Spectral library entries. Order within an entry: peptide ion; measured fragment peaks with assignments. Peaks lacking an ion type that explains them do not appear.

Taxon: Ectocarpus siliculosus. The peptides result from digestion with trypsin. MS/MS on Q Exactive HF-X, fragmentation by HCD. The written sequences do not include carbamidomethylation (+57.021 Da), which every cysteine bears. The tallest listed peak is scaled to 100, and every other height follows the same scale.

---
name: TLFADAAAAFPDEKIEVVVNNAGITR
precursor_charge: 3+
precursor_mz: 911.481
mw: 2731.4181
mz: [215.1393, 276.1665, 334.1397, 362.2080, 470.2234, 583.3018, 672.3320, 743.3741, 745.3974, 781.3898, 844.4642, 877.4820, 943.5378, 950.9946, 986.5148, 1022.0436, 1042.5903, 1057.5499, 1150.5859, 1171.6493, 1186.1008, 1259.6345, 1284.7168, 1753.9213]
RelativeIntensity: [100, 29, 36, 27, 44, 23, 28, 24, 62, 24, 90, 67, 63, 42, 43, 46, 45, 58, 39, 66, 39, 30, 45, 44]
ion: ["b2", "y2", "int(FAD)", "b3", "int(PDEK)", "int(PDEKI)", "b7-H2O", "b8-H2O", "y7", "b15^2", "y8", "y16^2", "y9", "y17^2", "y18^2", "y19^2", "y10", "y20^2", "y22^2", "y11", "y23^2", "y24^2", "y12", "y16"]
Probability: 0.99

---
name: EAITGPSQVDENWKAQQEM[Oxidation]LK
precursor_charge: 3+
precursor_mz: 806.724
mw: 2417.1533
mz: [173.0923, 183.0768, 185.1288, 201.0872, 215.1389, 233.1311, 261.1272, 296.1595, 314.1725, 397.2077, 415.2153, 536.2767, 768.3605, 774.3869, 792.3889, 817.8842, 863.4308, 881.9190, 925.4481, 941.9680, 965.4506, 970.4831, 973.9669, 991.5322, 993.9673, 1002.4816, 1044.4836, 1053.0001, 1535.7285]
RelativeIntensity: [40, 24, 17, 100, 25, 14, 19, 13, 22, 30, 13, 18, 30, 22, 16, 19, 33, 13, 19, 27, 14, 35, 63, 17, 16, 81, 16, 63, 20]
ion: ["a2", "b2-H2O", "int(AI)", "b2", "int(IT)", "int(M[Oxidation]L-CO)", "int(M[Oxidation]L)", "b3-H2O", "b3", "b4-H2O", "b4", "y4", "y12^2", "y6-H2O", "y6", "y13^2", "y7", "y14^2", "y15^2", "b17^2", "y16-NH3^2", "y17-CH4SO^2", "y16^2", "y8", "y17-NH3^2", "y17^2", "y18-NH3^2", "y18^2", "y12"]
Probability: 0.99

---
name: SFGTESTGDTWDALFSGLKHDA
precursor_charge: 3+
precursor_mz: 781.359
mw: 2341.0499
mz: [187.0714, 207.1129, 217.0818, 235.1080, 292.1293, 342.1392, 375.1648, 393.1773, 470.2342, 504.2102, 640.3448, 680.3320, 727.3727, 730.8609, 731.3566, 816.8807, 817.3860, 858.3965, 867.4100, 874.4443, 910.9251, 966.4393, 975.4452, 987.5216, 1054.4871, 1054.9813, 1058.5645, 1173.5986]
RelativeIntensity: [5, 100, 7, 29, 11, 18, 5, 7, 9, 6, 11, 6, 22, 6, 6, 7, 11, 5, 10, 31, 15, 5, 8, 12, 10, 15, 11, 16]
ion: ["y2-H2O", "a2", "int(ES)", "b2", "b3", "y3", "b4-H2O", "b4", "y4", "b5-H2O", "y6", "y12^2", "y7", "y13^2", "y13^2 isotope", "y15^2", "y15^2 isotope", "y16-H2O^2", "y16^2", "y8", "y17^2", "y18-H2O^2", "y18^2", "y9", "y20^2", "y20^2 isotope", "y10", "y11"]
Probability: 0.99